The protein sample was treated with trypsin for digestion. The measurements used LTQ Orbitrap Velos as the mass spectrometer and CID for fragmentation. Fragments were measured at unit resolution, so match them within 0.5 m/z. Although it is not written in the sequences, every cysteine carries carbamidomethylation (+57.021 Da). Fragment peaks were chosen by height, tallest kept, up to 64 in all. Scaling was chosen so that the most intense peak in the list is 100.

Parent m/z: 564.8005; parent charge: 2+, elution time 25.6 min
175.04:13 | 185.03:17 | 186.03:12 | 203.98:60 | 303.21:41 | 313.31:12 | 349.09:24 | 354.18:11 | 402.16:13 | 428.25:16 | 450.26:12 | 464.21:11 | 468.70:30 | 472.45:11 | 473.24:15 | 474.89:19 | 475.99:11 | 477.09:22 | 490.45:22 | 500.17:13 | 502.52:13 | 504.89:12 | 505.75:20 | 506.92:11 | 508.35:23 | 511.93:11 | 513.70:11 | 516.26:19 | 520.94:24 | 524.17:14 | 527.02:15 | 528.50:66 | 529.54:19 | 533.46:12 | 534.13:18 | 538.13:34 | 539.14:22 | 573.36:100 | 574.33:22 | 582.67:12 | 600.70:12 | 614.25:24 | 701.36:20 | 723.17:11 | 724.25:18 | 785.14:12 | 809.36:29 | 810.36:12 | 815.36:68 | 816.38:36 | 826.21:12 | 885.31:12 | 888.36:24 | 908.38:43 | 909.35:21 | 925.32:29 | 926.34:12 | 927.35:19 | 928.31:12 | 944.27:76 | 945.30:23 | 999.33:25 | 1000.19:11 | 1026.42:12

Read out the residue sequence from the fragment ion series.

Given a precursor m/z of 564.8005 and a charge of 2+, the neutral mass equals 1127.586 Da.

y series, read from the C-terminus, starting from water plus a proton (19.018):
y2 203.98: +184.96 = a mass that would fit A + N, or G + K/Q
y3 303.21: +99.23 = V
y4 402.16: +98.95 = V
y5 516.26: +114.10 = N
y6 573.36: +57.10 = G
y7 701.36: +128.00 = K/Q
y8 815.36: +114.00 = N
y9 944.27: +128.91 = E
Gap between the last y ion and the whole peptide (MH+): 184.32 = a mass that would fit A + L/I, or P + S

The b ions, taken from the N-terminus, build up from a proton (1.007):
b2 185.03: +184.02 = a mass that would fit A + L/I, or P + S
b4 428.25: +243.22 = a mass that would fit D + K/Q, or E + N, or G + W, or R + S
b ion 826.21: +397.96 = a stretch that the mass alone does not identify
b ion 925.32: +99.11 = V
The whole peptide (MH+ - H2O) lies 185.26 above the last b ion, matching a mass that would fit A + N, or G + K/Q

From these steps alone: [184.02]EN(K/Q)GNVV[184.96].

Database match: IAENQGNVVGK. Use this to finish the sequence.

Gap 184.02 -> IA (184.121)
Gap 184.96 -> GK (185.116)
Peptide mass: 1127.593 Da (calculated).

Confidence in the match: 99%
Identified fragments: y6 (573.36) | y9 (944.27) | y8 (815.36) | y2 (203.98) | b9-NH3 (908.38) | y3 (303.21) | y8 iso1 (816.38) | b5-H2O (538.13) | b9 (925.32) | b8-NH3 (809.36) | y9 iso1 (945.30) | y10++ (508.35) | y6 iso1 (574.33) | b9-NH3 iso1 (909.35) | y7 (701.36) | y5 (516.26) | y9-NH3 (927.35) | b2 (185.03) | b4 (428.25) | y4 (402.16) | b8-NH3 iso1 (810.36) | y9-NH3 iso1 (928.31) | b9 iso1 (926.34) | b8 (826.21)